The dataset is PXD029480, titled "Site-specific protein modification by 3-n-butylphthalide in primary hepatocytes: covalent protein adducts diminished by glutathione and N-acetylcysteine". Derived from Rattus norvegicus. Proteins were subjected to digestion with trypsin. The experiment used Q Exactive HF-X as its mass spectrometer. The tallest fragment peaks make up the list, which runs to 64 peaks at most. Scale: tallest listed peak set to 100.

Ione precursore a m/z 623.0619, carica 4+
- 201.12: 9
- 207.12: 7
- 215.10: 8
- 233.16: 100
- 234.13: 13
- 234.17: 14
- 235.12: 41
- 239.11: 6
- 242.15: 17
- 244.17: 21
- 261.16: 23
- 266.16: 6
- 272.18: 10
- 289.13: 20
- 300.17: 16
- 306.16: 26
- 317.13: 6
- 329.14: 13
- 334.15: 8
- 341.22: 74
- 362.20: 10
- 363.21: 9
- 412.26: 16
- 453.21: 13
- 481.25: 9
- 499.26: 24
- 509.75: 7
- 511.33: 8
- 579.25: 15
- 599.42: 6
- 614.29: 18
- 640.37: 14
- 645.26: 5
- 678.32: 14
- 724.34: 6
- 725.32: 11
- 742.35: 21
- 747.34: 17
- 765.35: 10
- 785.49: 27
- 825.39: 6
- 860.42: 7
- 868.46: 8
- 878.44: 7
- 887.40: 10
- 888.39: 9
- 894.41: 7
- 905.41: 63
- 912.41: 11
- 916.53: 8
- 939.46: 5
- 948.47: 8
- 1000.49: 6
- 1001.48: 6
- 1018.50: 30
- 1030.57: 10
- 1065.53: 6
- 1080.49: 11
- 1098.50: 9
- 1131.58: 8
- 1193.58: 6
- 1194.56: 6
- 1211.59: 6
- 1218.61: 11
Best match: FLWFPHTENVSIIYQDHTNK (very high)
PTMs: none | Chemical formula: C117H165N29O32 | Calculated monoisotopic mass: 2488.2175 Da | Error: +0.4 ppm | Explained intensity: 34% | Bond coverage: 10 of 19 | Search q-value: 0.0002 | From protein: L-gulonolactone oxidase (Gulo, P10867) | Position in protein: 218-237 | Observed mass: 2488.218 Da
Interpreted peaks: y3 362.20, y4 499.26, y5 614.29, y6 742.35, y7 905.41, y7++ 453.21, y8 1018.50, y8++ 509.75, y9 1131.58, y10 1218.61, y16++ 948.47, b2 261.16, y4-H2O 481.25, y6-H2O 724.34, y6-NH3 725.32, y7-H2O 887.40, y7-NH3 888.39, y8-H2O 1000.49, y8-NH3 1001.48, y16-H2O++ 939.46, int(PHTEN) 579.25, int(PHTENV) 678.32